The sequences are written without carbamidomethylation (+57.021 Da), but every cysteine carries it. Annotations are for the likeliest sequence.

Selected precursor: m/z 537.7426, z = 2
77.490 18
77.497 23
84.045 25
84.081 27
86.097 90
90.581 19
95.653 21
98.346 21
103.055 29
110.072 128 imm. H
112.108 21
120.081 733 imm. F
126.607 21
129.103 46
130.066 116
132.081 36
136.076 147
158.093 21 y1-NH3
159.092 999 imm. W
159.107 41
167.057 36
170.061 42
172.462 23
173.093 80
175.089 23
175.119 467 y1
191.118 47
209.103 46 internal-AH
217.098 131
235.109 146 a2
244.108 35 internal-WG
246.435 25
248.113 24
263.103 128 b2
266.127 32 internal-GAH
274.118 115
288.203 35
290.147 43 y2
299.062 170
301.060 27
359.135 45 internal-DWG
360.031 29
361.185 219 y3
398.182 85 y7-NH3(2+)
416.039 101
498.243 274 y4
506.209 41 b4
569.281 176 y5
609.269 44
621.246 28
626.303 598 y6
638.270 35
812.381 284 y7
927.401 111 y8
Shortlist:
  FDWGAHADR (confident)
PTMs: none | Theoretical neutral mass: 1073.4679 Da | Mass error: +2.6 ppm | Intensity explained: 73% | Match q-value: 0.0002 | Organism: Sordaria macrospora | Precursor neutral mass: 1073.471 Da

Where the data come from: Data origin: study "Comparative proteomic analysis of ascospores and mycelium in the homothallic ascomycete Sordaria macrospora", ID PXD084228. Organism(s): Sordaria macrospora. The sample: genotype: wild type; medium: SWG medium. Enzymatic digestion was performed using trypsin. For these measurements the instrument was Q Exactive HF and fragmentation was done by HCD.